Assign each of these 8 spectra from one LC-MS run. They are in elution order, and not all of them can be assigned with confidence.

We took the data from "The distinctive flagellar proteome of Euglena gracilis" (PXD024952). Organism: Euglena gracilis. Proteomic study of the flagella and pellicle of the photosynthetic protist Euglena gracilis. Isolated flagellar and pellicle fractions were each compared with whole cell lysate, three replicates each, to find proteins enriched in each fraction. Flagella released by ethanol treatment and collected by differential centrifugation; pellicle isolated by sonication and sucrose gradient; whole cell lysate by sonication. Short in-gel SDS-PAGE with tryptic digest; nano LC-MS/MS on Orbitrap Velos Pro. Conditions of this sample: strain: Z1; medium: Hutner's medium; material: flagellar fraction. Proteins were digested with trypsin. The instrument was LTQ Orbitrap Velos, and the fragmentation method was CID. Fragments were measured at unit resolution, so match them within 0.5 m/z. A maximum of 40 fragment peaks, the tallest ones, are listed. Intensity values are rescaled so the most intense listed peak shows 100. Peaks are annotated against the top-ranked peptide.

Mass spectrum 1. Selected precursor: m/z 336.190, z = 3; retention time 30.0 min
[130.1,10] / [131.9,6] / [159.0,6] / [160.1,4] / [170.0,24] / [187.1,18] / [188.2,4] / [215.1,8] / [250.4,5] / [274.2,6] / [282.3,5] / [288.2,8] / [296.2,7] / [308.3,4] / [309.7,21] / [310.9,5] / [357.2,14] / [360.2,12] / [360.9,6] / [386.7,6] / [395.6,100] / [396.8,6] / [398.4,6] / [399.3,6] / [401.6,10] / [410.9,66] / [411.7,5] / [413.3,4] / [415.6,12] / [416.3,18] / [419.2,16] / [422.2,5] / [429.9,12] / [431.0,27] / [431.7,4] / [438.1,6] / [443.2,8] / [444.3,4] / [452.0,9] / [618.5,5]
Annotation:
416.3	y3
618.5	y5
309.7	y5^2
360.2	y6^2
410.9	y7^2
288.2	b2
296.2	b5^2
431.0	b7^2
130.1	y1-NH3
399.3	y3-NH3
Candidate: WTTAMLRK
Match probability: 0.98
Chemical formula: C45H75N13O11S
Share of listed intensity explained: 35%

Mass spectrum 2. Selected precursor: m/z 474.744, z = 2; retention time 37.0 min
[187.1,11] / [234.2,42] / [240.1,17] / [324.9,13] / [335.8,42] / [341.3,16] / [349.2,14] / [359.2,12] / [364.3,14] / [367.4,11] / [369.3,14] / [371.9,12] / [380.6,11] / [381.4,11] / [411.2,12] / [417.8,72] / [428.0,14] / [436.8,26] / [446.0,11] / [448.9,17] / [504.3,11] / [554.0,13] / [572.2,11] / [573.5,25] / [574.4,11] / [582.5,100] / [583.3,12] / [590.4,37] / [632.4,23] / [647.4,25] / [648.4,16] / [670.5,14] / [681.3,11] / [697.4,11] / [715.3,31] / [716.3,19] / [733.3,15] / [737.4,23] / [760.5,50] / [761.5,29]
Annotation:
234.2	y2
349.2	y3
590.4	y5
737.4	y6
369.3	y6^2
417.8	y7^2
359.2	b3
715.3	b6
341.3	b3-H2O
697.4	b6-H2O
716.3	b6 M+1
Candidate: NPFQLDSK
Match probability: 0.85
Chemical formula: C42H65N11O14
Share of listed intensity explained: 33%

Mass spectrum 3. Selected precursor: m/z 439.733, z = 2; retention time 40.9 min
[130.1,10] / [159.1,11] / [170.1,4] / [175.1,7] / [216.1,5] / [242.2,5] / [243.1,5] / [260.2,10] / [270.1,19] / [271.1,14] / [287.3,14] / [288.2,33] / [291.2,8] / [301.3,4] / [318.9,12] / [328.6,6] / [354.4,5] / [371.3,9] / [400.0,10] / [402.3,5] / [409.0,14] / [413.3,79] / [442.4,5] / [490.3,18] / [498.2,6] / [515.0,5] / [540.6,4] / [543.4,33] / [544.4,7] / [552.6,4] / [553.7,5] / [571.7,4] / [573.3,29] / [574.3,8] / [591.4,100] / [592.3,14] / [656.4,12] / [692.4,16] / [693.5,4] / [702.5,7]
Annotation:
175.1	y1
490.3	y4
591.4	y5
692.4	y6
402.3	y3-NH3
287.3	y5-H2O^2
270.1	b2-H2O
371.3	b3-H2O
260.2	a2
288.2	b2 or y2
573.3	y5-H2O or b5-H2O
592.3	y5 M+1
693.5	y6 M+1
Candidate: WTTAMLR
Match probability: 0.85
Chemical formula: C39H63N11O10S
Share of listed intensity explained: 49%

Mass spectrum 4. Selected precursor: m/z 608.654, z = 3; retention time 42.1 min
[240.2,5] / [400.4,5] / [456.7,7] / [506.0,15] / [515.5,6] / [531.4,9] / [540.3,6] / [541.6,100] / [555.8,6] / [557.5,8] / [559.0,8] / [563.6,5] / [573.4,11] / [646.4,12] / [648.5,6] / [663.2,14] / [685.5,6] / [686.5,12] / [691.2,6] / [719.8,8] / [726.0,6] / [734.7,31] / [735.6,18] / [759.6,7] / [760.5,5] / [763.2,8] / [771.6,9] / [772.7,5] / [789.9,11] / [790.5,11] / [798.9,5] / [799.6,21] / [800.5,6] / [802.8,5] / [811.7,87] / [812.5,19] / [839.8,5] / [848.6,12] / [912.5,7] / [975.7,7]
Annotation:
557.5	y4
686.5	y5
799.6	y6
400.4	y6^2
734.7	y12^2
798.9	y13^2
848.6	y14^2
540.3	y4-NH3
800.5	y6 M+1
Candidate: KVEPWTNGIIEHC(cam)LK
Match probability: 0.95
Chemical formula: C82H130N22O23S
Share of listed intensity explained: 20%

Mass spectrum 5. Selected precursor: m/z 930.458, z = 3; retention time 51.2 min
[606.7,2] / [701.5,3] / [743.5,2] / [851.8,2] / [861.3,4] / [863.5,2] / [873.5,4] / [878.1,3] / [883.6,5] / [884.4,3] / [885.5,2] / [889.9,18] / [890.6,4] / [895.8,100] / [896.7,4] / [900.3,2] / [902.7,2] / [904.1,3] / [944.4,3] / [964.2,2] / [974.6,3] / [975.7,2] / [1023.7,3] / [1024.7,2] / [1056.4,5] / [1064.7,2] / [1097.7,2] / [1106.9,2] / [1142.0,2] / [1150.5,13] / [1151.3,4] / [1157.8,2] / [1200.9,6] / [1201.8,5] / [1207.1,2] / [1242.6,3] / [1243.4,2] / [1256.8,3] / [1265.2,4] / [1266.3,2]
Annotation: nothing assigned
Candidate: unknown

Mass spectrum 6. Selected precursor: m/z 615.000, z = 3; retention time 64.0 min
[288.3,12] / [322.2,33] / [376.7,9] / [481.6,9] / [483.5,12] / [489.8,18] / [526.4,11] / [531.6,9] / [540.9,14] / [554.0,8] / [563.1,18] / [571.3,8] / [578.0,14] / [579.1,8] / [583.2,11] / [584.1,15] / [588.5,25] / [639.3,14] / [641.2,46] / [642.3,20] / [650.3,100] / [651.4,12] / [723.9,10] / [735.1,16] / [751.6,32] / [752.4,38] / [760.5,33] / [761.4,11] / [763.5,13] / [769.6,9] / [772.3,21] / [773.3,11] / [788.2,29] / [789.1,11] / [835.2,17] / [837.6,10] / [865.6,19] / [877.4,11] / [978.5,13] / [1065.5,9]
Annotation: nothing assigned
Candidate: unknown

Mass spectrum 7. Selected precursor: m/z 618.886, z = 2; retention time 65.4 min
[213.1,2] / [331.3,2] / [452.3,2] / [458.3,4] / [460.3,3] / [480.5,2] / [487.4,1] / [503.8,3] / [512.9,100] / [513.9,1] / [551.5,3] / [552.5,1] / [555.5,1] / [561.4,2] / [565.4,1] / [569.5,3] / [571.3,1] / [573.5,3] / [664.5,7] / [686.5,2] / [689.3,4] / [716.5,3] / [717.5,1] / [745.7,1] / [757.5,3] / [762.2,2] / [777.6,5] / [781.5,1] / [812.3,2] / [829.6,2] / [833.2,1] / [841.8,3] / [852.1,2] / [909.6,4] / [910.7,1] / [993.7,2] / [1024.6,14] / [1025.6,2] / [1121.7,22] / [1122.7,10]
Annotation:
460.3	y4
573.5	y5
757.5	y7
1024.6	y10
512.9	y10^2
569.5	y11^2
480.5	b5
551.5	b6
664.5	b7
777.6	b8
1121.7	b11
561.4	b11^2
909.6	y9-H2O
503.8	y10-H2O^2
552.5	b6 M+1
910.7	y9-H2O M+1
1025.6	y10 M+1
1122.7	b11 M+1
Candidate: VLPGLAILTDKP
Match probability: 0.98
Chemical formula: C58H101N13O16
Share of listed intensity explained: 81%

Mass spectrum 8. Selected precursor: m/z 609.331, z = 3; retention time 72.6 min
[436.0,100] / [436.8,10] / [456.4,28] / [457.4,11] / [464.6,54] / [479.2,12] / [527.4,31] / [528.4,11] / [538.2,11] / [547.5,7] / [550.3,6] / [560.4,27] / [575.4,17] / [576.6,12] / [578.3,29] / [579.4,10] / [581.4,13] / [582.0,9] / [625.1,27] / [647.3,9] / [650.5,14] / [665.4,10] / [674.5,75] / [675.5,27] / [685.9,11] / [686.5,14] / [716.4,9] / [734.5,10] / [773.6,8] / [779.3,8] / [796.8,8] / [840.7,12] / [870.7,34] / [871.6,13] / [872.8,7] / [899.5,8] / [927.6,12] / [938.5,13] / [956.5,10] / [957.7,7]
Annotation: nothing assigned
Candidate: no reliable match